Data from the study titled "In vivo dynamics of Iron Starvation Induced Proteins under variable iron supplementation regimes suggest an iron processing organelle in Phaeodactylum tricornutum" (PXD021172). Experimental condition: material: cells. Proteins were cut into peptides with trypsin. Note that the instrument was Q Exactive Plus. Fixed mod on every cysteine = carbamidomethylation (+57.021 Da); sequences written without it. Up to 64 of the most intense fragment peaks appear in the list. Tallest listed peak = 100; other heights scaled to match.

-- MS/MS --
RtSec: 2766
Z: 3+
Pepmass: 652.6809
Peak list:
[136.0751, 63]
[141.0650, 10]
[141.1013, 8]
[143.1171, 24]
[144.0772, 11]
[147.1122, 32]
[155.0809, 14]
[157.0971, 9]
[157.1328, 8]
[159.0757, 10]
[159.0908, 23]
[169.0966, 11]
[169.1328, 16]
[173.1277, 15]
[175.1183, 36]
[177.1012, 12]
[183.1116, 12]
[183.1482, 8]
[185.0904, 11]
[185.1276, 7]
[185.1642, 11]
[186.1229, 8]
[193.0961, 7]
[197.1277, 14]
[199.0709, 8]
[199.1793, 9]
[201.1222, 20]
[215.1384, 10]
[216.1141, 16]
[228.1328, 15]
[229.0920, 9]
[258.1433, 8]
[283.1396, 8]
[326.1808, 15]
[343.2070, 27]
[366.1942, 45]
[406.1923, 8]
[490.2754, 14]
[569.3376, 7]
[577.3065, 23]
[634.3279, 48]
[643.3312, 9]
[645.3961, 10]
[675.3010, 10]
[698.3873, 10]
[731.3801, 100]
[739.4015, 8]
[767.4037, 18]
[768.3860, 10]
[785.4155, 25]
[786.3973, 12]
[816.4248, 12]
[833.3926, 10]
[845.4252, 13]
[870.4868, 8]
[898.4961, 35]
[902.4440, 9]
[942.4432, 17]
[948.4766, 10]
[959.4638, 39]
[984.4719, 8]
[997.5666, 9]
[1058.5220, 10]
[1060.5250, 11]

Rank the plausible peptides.
#1 KVNNLESLVGGNPGSFPAR [99%]

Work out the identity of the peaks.
141.1013,internal PA-CO
155.0809,internal PG
157.0971,internal VG
169.0966,internal PA
173.1277,internal SL-CO
175.1183,y1
183.1116,internal SL-H2O
201.1222,internal SL
228.1328,internal NL
229.0920,internal NN
326.1808,y3-NH3
343.2070,y3
366.1942,y7 2+
490.2754,y4
569.3376,b5
577.3065,y5
634.3279,y6
698.3873,b6
731.3801,y7
767.4037,b7-H2O
768.3860,b7-NH3
785.4155,b7
845.4252,y8
898.4961,b8
902.4440,y9
942.4432,y10-NH3
959.4638,y10
997.5666,b9

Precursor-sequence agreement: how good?
Calc. m/z 652.6814, error -0.8 ppm.

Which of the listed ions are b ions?
b5, b6, b7, b8 and b9.

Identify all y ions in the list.
y1, y3, y4, y5, y6, y7, y8, y9 and y10.